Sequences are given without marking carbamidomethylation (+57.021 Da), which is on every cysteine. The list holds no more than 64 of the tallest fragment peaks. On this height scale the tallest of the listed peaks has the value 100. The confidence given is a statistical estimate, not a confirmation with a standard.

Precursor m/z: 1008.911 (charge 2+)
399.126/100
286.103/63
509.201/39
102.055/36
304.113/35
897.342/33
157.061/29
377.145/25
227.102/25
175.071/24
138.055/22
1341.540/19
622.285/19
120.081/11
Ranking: {"SSEFPESENICDISCDK": "fairly confident, 90%"}
Chemical formula: C81H125N21O35S2
Calculated monoisotopic mass: 2015.8088 Da
Share of listed intensity explained: 65%
Bonds covered: 5 of 16
Protein match: Alpha-lactalbumin (Lalba, P00714)
Residues: 82-98
What each peak is:
399.126/100 n/a
286.103/63 b3-H2O
509.201/39 y4
102.055/36 immonium E
304.113/35 b3
897.342/33 y7
157.061/29 b2-H2O
377.145/25 n/a
227.102/25 internal PE
175.071/24 b2
138.055/22 n/a
1341.540/19 n/a
622.285/19 y5
120.081/11 immonium F

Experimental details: Source organism: Rattus norvegicus. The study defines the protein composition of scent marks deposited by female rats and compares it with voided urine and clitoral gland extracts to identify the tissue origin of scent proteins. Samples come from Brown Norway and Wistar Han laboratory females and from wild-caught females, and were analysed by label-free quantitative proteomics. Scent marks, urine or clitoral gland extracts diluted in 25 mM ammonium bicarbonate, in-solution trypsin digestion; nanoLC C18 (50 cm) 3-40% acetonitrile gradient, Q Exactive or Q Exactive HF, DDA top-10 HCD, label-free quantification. The enzyme used for digestion was trypsin.